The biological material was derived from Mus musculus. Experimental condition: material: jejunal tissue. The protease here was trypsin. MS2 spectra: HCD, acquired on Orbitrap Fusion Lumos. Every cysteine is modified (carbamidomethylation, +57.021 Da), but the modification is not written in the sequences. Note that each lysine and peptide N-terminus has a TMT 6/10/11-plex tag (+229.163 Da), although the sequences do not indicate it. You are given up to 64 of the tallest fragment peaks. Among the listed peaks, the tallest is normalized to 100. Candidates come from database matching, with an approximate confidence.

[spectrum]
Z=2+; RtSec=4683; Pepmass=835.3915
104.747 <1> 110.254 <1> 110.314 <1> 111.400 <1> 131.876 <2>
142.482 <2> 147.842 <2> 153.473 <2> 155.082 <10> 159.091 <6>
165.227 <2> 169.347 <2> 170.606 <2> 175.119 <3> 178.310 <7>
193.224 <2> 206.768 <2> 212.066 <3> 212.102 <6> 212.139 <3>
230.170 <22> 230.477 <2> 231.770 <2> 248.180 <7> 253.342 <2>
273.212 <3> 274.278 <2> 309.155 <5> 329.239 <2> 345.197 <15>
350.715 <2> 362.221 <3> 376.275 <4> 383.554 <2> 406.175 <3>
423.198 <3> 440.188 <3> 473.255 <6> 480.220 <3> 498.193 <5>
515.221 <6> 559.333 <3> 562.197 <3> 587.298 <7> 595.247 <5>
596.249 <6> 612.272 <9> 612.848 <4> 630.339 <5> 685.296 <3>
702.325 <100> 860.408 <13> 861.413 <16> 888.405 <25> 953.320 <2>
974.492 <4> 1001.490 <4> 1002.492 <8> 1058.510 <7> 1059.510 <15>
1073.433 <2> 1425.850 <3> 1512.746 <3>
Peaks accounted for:
y5: 515.221
y6 +P: 612.272
b1 +D: 345.197
b2 +Q: 473.255
b3 +N: 587.298
b4 +D: 702.325
b5 +W: 888.405
b6 +I: 1001.490
b7 +G: 1058.510
y5-NH3: 498.193
y6-NH3: 595.247
b4-NH3: 685.296
a5: 860.408
int(GP): 155.082
int(PN): 212.102
int(PPN): 309.155
int(PPNN): 423.198
int(PNNN): 440.188
immonium W: 159.091
whole tag: 230.170
Best match: DQNDWIGPPNNNG [confident, 99%]
Modifications: only the fixed ones
Backbone bonds with an ion: 8 of 12
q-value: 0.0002
Measured neutral mass: 1668.768 Da
Termini: one end was not made by the enzyme